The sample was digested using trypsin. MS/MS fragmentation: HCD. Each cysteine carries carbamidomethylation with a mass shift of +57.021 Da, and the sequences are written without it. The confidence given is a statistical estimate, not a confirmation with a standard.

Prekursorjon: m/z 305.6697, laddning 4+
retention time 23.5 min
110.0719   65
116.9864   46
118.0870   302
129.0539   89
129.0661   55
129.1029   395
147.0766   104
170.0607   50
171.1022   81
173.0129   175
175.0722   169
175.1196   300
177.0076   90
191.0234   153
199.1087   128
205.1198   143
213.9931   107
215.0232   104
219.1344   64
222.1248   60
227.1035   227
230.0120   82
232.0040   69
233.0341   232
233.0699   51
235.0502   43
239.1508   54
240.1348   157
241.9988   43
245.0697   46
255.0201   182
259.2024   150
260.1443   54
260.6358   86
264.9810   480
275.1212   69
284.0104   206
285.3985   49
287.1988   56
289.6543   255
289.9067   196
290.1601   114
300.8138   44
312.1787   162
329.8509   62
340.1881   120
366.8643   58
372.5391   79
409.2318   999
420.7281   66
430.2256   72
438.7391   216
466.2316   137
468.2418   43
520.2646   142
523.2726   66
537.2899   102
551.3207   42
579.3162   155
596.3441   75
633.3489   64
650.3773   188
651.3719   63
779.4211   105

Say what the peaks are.
175.12 y1 +R, 312.18 y2 +H, 409.23 y3 +P, 205.12 y3++, 537.29 y4 +Q, 650.38 y5 +L, 779.42 y6 +E, 438.74 y7++ +P, 523.27 b9++, 520.26 y4-NH3, 260.64 y4-NH3++, 633.35 y5-NH3, 430.23 y7-NH3++, 340.19 int(PEL), 110.07 imm. H

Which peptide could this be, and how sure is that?
SQKPELQPHR (very strong)

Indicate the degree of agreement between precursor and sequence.
From the calculated m/z, 305.6690, an error of +2.3 ppm follows.

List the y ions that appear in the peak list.
y1, y2, y3, y4, y5, y6 and y7.

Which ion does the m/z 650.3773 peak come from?
Ion: y5. m/z: 650.3773. Corresponds to the last 5 residues (LQPHR), charge 1+.